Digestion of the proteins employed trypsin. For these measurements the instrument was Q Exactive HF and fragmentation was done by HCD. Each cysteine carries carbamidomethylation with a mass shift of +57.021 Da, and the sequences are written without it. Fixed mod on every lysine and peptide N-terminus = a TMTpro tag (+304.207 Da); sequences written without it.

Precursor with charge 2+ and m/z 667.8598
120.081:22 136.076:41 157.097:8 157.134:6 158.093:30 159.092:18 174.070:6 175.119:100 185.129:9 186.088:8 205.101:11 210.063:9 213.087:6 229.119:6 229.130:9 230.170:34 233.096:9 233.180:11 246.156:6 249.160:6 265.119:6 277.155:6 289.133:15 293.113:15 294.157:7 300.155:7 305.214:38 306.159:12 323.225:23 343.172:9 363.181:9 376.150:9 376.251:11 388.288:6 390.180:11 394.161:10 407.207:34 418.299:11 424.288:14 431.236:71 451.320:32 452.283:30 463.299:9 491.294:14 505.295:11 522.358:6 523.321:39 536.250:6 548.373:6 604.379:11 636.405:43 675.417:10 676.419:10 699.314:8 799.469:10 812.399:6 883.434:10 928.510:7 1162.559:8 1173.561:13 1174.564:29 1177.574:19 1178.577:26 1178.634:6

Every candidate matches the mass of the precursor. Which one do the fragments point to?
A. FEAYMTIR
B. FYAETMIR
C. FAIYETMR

C = FAIYETMR. b and y ions matched to peaks: 3 for A, 3 for B and 12 for C.

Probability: 99%
Assigned peaks:
175.119	y1
636.405	b3
136.076	immonium Y
523.321	b2
305.214	intact tag
407.207	y3
452.283	b1
158.093	y1-NH3
120.081	immonium F
289.133	y2-NH3
293.113	internal YE
424.288	a1
306.159	y2
390.180	y3-NH3
205.101	internal TM-CO
394.161	internal YET
799.469	b4
883.434	y7
185.129	internal AI
376.150	internal YET-H2O
233.096	internal TM
699.314	y5
928.510	b5
536.250	y4
277.155	internal IY
157.134	internal AI-CO
265.119	internal YE-CO
249.160	internal IY-CO
812.399	y6